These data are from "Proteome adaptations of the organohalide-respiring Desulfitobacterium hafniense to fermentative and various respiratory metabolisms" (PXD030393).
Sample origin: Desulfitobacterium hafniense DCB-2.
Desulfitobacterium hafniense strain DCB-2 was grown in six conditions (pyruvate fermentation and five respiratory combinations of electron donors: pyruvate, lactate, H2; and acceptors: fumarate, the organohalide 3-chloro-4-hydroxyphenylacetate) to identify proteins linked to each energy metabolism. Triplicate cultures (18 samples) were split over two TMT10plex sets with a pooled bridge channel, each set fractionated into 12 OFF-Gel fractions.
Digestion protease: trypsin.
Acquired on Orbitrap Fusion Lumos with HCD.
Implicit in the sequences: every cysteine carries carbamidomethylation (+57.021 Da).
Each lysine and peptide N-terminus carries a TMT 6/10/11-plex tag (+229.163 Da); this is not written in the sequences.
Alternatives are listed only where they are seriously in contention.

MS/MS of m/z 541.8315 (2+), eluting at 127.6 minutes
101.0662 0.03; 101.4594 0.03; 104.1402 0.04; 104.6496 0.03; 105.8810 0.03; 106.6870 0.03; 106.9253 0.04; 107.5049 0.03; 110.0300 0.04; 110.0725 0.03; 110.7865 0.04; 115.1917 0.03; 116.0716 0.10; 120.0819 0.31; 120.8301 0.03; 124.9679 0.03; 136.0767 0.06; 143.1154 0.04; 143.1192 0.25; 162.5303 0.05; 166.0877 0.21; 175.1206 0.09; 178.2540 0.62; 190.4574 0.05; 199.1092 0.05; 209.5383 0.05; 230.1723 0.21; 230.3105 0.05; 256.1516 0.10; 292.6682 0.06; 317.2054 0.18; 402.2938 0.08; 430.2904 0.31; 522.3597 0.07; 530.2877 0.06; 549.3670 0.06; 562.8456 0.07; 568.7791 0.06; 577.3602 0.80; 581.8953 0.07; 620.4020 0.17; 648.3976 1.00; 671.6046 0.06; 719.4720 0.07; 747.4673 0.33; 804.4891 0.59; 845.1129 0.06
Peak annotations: 166.0877 = y1, 317.2054 = b1, 430.2904 = b2, 577.3602 = b3, 648.3976 = b4, 747.4673 = b5, 804.4891 = b6, 402.2938 = a2, 549.3670 = a3, 620.4020 = a4, 719.4720 = a5, 120.0819 = F immonium, 230.1723 = intact tag
Top hit: SIFAVGIF (almost certain)
Elemental formula: C51[13C]4H84N9[15N]O12
Monoisotopic mass: 1081.6375 Da
Error: +10.1 ppm
Bonds covered: 7 of 7
Species: Desulfitobacterium hafniense